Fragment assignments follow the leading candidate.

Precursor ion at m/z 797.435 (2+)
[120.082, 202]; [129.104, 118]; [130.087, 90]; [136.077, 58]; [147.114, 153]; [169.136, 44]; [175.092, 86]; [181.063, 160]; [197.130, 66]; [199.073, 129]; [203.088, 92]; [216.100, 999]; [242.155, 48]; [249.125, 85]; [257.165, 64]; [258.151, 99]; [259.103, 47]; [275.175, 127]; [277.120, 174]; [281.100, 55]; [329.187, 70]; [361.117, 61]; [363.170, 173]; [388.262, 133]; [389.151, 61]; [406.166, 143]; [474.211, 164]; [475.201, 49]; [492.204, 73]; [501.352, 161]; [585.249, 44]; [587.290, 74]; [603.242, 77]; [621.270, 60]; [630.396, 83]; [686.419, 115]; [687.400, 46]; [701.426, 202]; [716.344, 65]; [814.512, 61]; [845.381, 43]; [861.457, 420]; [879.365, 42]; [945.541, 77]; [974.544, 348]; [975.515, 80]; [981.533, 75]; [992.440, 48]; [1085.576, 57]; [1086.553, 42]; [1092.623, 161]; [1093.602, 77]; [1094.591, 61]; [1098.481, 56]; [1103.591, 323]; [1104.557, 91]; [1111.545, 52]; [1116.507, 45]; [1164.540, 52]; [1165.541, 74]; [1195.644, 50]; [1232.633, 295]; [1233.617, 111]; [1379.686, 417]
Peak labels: 147.114 y1 +K; 686.419 y6; 814.512 y7 +K; 945.541 y8 +M; 1092.623 y9 +F; 203.088 b2 +AM; 389.151 b4 +EG; 129.104 y1-H2O; 130.087 y1-NH3; 175.092 a2; 120.082 imm(F)
Proposed sequence: AMEGIFMKPSELLK, probability 0.90
Modified residues: none
Formula: C72H120N16O20S2
Calculated monoisotopic mass: 1592.8306 Da
Bond coverage: 7 of 13
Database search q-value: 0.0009
Species: Homo sapiens
Neutral mass: 1592.855 Da
Order taken from the database: A1-M2, E3-G4, P9-L13
Apparently also in the isolation window: SQFEELC[+57.0215]AELLQK/2 at m/z 797.90, with 216.100 b2; 275.175 y2; 363.170 b3; 388.262 y3; 701.426 y6; 861.457 y7; 974.544 y8; 1103.591 y9; 1232.633 y10

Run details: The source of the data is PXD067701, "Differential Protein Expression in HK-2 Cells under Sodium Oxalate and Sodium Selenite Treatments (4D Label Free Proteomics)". The origin of the sample is Homo sapiens. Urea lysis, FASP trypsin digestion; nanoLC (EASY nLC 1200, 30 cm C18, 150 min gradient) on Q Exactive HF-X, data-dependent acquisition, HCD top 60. Sample details: strain: HK-2; material: cells. The sample was digested using trypsin. The peptide ions were fragmented by HCD.